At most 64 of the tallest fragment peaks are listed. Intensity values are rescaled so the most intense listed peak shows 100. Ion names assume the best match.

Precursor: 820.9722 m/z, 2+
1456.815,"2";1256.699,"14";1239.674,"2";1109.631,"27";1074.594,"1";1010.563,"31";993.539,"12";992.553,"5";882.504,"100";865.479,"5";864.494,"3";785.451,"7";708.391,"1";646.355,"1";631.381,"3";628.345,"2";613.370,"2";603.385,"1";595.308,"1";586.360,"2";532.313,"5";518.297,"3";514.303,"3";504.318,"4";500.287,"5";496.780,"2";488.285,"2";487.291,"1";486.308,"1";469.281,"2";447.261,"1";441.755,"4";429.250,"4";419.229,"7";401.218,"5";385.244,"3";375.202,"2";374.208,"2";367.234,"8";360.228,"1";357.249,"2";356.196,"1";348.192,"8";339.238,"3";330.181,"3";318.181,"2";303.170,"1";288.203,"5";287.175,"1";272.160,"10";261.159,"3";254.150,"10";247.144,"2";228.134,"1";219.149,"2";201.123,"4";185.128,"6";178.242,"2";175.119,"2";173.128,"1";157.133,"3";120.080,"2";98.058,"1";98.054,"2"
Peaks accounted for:
882.504: y8+
1010.563: y9+
1109.631: y10+
1256.699: y11+
993.539: y9-NH3+
272.160: b3+
254.150: b3-H2O+
348.192: int SLF
367.234: b4-H2O+
785.451: y7+
185.128: b2+
865.479: y8-NH3+
288.203: y2+
532.313: b5+
992.553: y9-H2O+
441.755: y8++
201.123: int LS
504.318: a5+
385.244: b4+
330.181: int SLF-H2O
514.303: b5-H2O+
157.133: a2+
261.159: int LF
631.381: b6+
864.494: y8-H2O+
219.149: int FV-CO
375.202: int FVQ
120.080: F immonium
488.285: y4+
357.249: a4+
613.370: b6-H2O+
247.144: int FV
1456.815: y13+
1239.674: y11-NH3+
175.119: y1+
496.780: y9-H2O++
447.261: int SLFV
173.128: int LS-CO
360.228: int LFV
228.134: int VQ
595.308: int PPSIAE
603.385: a6+
Likeliest peptide: ALSLFVQPPSIAELR
Probability: 99%
Next best: none close
Molecular formula: C76H125N19O21
Precursor mass error: +0.1 ppm
Intensity explained: 86%
Cleavages seen: 10 of 14
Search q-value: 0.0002
Source protein: Guanylate kinase (gmk, A0A2M8TNA7)
Protein positions: 119-133
Precursor neutral mass: 1639.930 Da

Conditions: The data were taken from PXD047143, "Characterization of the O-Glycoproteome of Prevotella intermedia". The sample is from Prevotella intermedia ATCC 25611 = DSM 20706. Sample details: strain: ATCC 25611. The peptides come from proteins digested with trypsin. The instrument in this experiment was Orbitrap Fusion Lumos; ions were fragmented by HCD.